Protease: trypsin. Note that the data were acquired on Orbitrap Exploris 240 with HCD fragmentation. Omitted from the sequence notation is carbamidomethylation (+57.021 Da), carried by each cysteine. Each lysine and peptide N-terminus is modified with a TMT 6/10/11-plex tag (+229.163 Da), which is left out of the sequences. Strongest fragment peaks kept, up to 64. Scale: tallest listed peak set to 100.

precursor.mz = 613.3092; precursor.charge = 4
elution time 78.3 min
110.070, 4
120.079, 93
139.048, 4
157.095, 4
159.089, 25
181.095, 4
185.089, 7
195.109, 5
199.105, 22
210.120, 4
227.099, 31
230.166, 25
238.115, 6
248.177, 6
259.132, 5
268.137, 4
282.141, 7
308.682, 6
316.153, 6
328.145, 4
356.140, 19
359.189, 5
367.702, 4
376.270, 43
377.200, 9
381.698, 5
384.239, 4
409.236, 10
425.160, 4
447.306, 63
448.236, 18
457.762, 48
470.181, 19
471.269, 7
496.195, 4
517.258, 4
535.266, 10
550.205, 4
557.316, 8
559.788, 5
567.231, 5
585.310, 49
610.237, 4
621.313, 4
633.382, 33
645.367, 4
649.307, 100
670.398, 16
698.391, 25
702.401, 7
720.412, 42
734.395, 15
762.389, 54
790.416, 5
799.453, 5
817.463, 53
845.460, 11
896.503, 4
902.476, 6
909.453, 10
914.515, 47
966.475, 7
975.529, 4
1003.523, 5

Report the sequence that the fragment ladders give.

Precursor at m/z 613.3092 and 4+, hence neutral mass 2449.208 Da.

y series, read from the C-terminus, starting from water plus a proton (19.018):
y1 376.270: +357.252 = K(+229.16)
y2 447.306: +71.036 = A
y3 633.382: +186.076 = W
y4 720.412: +87.030 = S
y5 817.463: +97.051 = P
y6 914.515: +97.052 = P
How far from the last y ion to MH+? 1535.70 = a gap that this step does not resolve

b series read N-terminus first; origin at a proton (1.007):
b1 377.200: +376.193 = M(+15.99) with the terminal +229.16
b2 448.236: +71.036 = A
b3 535.266: +87.030 = S
b4 649.307: +114.041 = N
b5 762.389: +113.082 = L/I
b6 909.453: +147.064 = F
b7 966.475: +57.022 = G

b 966.475 plus y 914.515 differs from the neutral mass plus two protons by 570.23 = a gap that this step does not resolve

From these steps alone: M[Oxidation]ASNLFG[gap 570.23]PPSWAK. L = Leu or Ile.

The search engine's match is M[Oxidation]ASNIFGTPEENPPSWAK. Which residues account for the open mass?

570.23: TPEEN, 570.229 by calculation
Total: 2449.235 Da calculated, 2449.208 Da from the precursor.

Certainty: very strong, 99%
Peak assignments: [(120.079, "immonium F"), (157.095, "internal PS-CO"), (159.089, "immonium W"), (181.095, "internal TP-H2O"), (185.089, "internal PS"), (195.109, "internal PP"), (199.105, "internal TP"), (227.099, "internal PE"), (230.166, "cleaved tag"), (282.141, "internal PPS"), (308.682, "y3-NH3²⁺"), (328.145, "internal TPE"), (356.140, "internal PEE"), (376.270, "y1"), (377.200, "b1"), (384.239, "b2-CH4SO"), (409.236, "y5²⁺"), (447.306, "y2"), (448.236, "b2"), (457.762, "y6²⁺"), (470.181, "internal PEEN"), (471.269, "b3-CH4SO"), (517.258, "b3-H2O"), (535.266, "b3"), (567.231, "internal PEENP"), (585.310, "b4-CH4SO"), (621.313, "a4"), (633.382, "y3"), (649.307, "b4"), (698.391, "b5-CH4SO"), (702.401, "y4-H2O"), (720.412, "y4"), (734.395, "a5"), (762.389, "b5"), (799.453, "y5-H2O"), (817.463, "y5"), (845.460, "b6-CH4SO"), (896.503, "y6-H2O"), (902.476, "b7-CH4SO"), (909.453, "b6"), (914.515, "y6"), (966.475, "b7"), (1003.523, "b8-CH4SO")]